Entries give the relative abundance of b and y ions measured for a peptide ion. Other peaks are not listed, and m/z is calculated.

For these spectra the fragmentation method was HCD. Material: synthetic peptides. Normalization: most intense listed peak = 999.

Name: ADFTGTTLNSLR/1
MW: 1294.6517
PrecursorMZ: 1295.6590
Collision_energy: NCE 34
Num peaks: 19
175.119 352 y1
288.203 70 y2
334.140 33 b3
375.235 79 y3
435.187 44 b4
489.278 61 y4
492.209 42 b5
593.257 28 b6
602.362 62 y5
694.304 31 b7
703.410 47 y6
804.457 26 y7
807.388 18 b8
861.479 52 y8
921.431 10 b9
962.527 34 y9
1008.463 16 b10
1109.595 999 y10
1224.622 16 y11

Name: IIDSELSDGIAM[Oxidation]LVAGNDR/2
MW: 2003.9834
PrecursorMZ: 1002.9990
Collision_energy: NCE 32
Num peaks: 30
175.119 257 y1
227.175 261 b2
290.146 84 y2
342.202 290 b3
404.189 45 y3
429.234 106 b4
461.210 508 y4
532.247 999 y5
558.277 353 b5
631.316 398 y6
671.361 90 b6
724.364 15 y14++
744.400 281 y7
758.393 35 b7
873.420 41 b8
891.435 230 y8
930.441 105 b9
962.472 665 y9
1043.526 39 b10
1075.556 97 y10
1114.563 42 b11
1132.578 364 y11
1247.605 287 y12
1261.598 22 b12
1334.637 625 y13
1447.721 263 y14
1576.764 48 y15
1663.796 51 y16
1715.852 54 b17
1778.823 85 y17

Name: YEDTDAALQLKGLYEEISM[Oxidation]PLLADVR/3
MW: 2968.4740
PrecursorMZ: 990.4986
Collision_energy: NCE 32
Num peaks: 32
175.119 115 y1
274.187 772 y2
293.113 321 b2
389.214 76 y3
392.240 110 y7++
408.140 145 b3
460.251 141 y4
465.758 28 y8++
509.188 54 b4
509.273 19 y9++
573.336 160 y5
624.215 56 b5
653.320 20 b12++
686.420 57 y6
695.252 34 b6
766.289 75 b7
783.472 999 y7
879.373 53 b8
920.436 34 b16++
925.490 37 y16++
930.508 117 y8
982.032 22 y17++
1007.432 22 b9
1017.540 291 y9
1120.516 29 b10
1130.624 65 y10
1173.641 20 y21++
1259.666 36 y11
1305.632 25 b12
1388.709 38 y12
1418.716 43 b13
1551.772 24 y13

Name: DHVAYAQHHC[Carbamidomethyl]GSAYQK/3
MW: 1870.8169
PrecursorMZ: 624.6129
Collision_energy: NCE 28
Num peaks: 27
147.113 83 y1
253.093 754 b2
275.171 39 y2
352.162 390 b3
423.199 94 b4
438.235 18 y3
461.712 39 b8++
475.711 142 y8++
530.241 53 b9++
544.241 92 y9++
586.262 287 b5
608.270 16 y10++
610.257 39 b10++
638.767 19 b11++
643.788 142 y11++
653.325 33 y6
657.299 36 b6
717.802 77 b13++
725.320 239 y12++
760.839 999 y13++
799.334 134 b14++
810.373 926 y14++
813.356 100 y7
863.363 122 b15++
922.417 53 b8
950.415 56 y8
1087.474 31 y9

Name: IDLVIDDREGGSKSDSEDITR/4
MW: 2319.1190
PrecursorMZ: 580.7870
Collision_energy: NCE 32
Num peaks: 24
175.119 181 y1
229.118 382 b2
276.167 53 y2
342.202 113 b3
389.251 187 y3
504.278 157 y4
512.913 114 y14+++
551.255 178 y15+++
563.791 34 b10++
569.273 87 y10++
589.598 51 y16+++
627.292 343 y17+++
633.320 152 y5
660.315 999 y18+++
698.010 583 y19+++
720.352 256 y6
736.352 207 y20+++
768.866 97 y14++
826.380 96 y15++
835.379 142 y7
883.893 110 y16++
922.411 282 y8
940.435 178 y17++
989.969 385 y18++

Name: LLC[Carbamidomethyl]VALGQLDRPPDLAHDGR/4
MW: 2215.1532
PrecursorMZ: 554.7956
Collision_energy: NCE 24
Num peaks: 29
227.175 241 b2
232.140 46 y2
242.617 12 y4++
334.677 54 y6++
347.167 13 y3
387.206 168 b3
454.569 8 y12+++
484.226 32 y4
486.274 28 b4
489.244 38 y9++
497.255 12 y13+++
516.262 226 y14+++
553.957 235 y15+++
557.312 38 b5
567.294 71 y10++
577.636 429 y16+++
610.659 332 y17+++
624.808 134 y11++
664.002 999 y18+++
668.347 15 y6
681.350 182 y12++
681.354 182 b19+++
701.697 76 y19+++
745.379 96 y13++
773.890 615 y14++
830.432 217 y15++
865.950 489 y16++
880.427 26 y8
915.484 39 y17++

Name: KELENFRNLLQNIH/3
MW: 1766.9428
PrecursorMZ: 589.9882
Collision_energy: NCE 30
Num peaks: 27
156.077 999 y1
258.145 41 b2
269.161 89 y2
312.677 5 y5++
371.229 28 b3
383.204 55 y3
459.246 15 b7++
500.271 17 b4
504.291 9 y8++
511.262 44 y4
516.267 22 b8++
572.809 52 b9++
577.825 19 y9++
614.314 9 b5
624.346 39 y5
629.351 100 b10++
634.847 72 y10++
693.380 130 b11++
699.368 110 y11++
737.430 13 y6
750.402 394 b12++
755.910 425 y12++
761.383 7 b6
806.944 179 b13++
820.431 455 y13++
851.473 10 y7
1257.695 20 b10

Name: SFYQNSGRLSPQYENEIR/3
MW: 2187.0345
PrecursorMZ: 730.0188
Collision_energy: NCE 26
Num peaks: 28
175.119 68 y1
235.108 360 b2
288.203 33 y2
398.171 142 b3
412.201 11 y6++
470.717 70 b8++
524.757 520 y8++
526.230 45 b4
527.259 64 b9++
531.289 70 y4
568.273 43 y9++
570.775 97 b10++
660.331 97 y5
683.331 31 b12++
702.865 15 y11++
731.376 206 y12++
764.863 11 b13++
774.892 344 y13++
823.394 317 y6
831.913 999 y14++
895.943 759 y15++
940.427 38 b8
951.453 65 y7
977.474 944 y16++
1048.506 360 y8
1053.511 60 b9
1135.538 37 y9
1140.543 206 b10

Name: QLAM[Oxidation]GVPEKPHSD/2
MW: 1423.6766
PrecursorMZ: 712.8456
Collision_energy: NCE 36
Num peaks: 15
242.150 195 b2
313.187 169 b3
358.136 268 y3
405.193 72 y7++
455.188 999 y4
517.244 22 b5
583.283 211 y5
616.312 25 b6
646.327 22 b12++
712.326 83 y6
809.379 847 y7
908.447 41 y8
965.469 102 y9
1112.504 24 y10
1183.541 35 y11